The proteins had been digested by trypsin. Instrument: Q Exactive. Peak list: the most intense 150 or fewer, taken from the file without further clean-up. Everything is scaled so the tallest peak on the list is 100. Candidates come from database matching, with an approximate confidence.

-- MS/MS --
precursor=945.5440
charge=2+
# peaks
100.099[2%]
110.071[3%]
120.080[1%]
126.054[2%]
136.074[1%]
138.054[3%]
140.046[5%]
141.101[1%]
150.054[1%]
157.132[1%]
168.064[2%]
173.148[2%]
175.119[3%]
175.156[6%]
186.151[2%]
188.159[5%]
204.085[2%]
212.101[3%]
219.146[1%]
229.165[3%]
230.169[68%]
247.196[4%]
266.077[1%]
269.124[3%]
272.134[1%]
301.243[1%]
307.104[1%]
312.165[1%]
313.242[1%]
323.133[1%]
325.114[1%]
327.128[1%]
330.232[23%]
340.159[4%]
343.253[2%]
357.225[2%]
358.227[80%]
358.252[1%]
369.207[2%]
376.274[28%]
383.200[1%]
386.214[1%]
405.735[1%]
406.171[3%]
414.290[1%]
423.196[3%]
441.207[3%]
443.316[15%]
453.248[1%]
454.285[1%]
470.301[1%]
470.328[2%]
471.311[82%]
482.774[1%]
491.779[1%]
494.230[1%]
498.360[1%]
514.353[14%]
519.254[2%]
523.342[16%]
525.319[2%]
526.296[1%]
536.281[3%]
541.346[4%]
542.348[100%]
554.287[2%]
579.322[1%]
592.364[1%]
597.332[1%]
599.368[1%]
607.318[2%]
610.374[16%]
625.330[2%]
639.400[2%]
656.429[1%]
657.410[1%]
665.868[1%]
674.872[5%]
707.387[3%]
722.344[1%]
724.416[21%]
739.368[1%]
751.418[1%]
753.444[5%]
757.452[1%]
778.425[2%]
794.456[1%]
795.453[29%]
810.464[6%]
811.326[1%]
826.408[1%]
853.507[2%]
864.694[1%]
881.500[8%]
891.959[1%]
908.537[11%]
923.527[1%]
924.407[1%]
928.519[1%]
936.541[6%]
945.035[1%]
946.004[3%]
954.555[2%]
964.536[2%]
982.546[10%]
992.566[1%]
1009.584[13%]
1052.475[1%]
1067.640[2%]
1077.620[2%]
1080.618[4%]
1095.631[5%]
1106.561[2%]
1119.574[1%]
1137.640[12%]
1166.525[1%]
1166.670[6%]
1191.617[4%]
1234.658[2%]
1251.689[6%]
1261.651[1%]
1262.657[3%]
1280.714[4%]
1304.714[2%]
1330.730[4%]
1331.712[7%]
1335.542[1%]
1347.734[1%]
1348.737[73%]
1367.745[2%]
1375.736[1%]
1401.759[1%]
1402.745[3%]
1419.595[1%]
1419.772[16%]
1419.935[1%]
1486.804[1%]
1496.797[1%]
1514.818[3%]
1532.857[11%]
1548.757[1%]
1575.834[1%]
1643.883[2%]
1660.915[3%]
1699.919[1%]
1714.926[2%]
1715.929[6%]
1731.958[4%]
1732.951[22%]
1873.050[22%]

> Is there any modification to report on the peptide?
Yes, it has a TMT 6/10/11-plex tag on the N-terminus and a TMT 6/10/11-plex tag on K14.

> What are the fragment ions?
376.274,y1
523.342,y2
610.374,y3
724.416,y4
795.453,y5
908.537,y6
1009.584,y7
1080.618,y8
1137.640,y9
1251.689,y10
1348.737,y11
674.872,y11^2
1419.772,y12
1532.857,y13
358.227,b1
471.311,b2
542.348,b3
639.400,b4
753.444,b5
810.464,b6
881.500,b7
982.546,b8
1095.631,b9
1166.670,b10
1280.714,b11
1367.745,b12
1514.818,b13
592.364,y3-18
707.387,y4-17
778.425,y5-17
992.566,y7-17
1234.658,y10-17
1330.730,y11-18
1331.712,y11-17
665.868,y11-18^2
1401.759,y12-18
1402.745,y12-17
454.285,b2-17
525.319,b3-17
964.536,b8-18
1077.620,b9-18
1496.797,b13-18
330.232,a1
443.316,a2
514.353,a3
853.507,a7
954.555,a8
1067.640,a9
936.541,p-18^2
212.101,int PN
269.124,int PNG
340.159,int APNG
441.207,int PNGAT
554.287,int PNGATI
120.080,Imm-F
230.169,intact tag

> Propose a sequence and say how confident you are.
{"[+229.1629]-QLAPNGATIANSFK[+229.1629]": "almost certain"}

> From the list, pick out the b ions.
b1, b2, b3, b4, b5, b6, b7, b8, b9, b10, b11, b12 and b13.

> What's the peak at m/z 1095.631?
m/z 1095.631, ion b9, the first 9 residues (QLAPNGATI), charge 1+.